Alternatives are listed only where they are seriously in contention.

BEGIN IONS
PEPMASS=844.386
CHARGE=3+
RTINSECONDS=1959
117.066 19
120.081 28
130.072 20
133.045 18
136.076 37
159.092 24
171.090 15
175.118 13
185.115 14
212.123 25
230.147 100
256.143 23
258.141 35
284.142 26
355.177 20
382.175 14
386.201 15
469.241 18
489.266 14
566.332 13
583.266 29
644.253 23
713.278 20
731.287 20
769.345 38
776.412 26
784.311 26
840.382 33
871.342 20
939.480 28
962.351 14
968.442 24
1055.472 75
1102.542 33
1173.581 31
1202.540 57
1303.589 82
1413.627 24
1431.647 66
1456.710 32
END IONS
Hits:
#1 [Delta:H(2)C(2)]-SGAGTEDSAC[Carbamidomethyl]IPWAYYSTVDQVK - very low
Precursor neutral mass: 2530.136 Da
Annotation: immonium C(cam) (133.045), immonium Y (136.076), immonium W (159.092), internal PWA (355.177), b5-H2O (382.175), y4 (489.266), b7 (644.253), b8-H2O (713.278), b8 (731.287), y7 (776.412), b9-H2O (784.311), y8 (939.480), b10 (962.351), y9 (1102.542), y10 (1173.581), y12 (1456.710)

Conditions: The sample was prepared from Homo sapiens. Lectin (MGL, WFL, VVL) pull-down from amniotic fluid; TCEP reduction, MMTS alkylation, trypsin digestion; Evosep One with PepSep C18 column (44 or 88 min gradient); Orbitrap Exploris 480, positive mode, DDA top 40, HCD. Sample details: material: amniotic fluid. Proteins were cut into peptides with trypsin. The mass spectrometer was Orbitrap Exploris 480.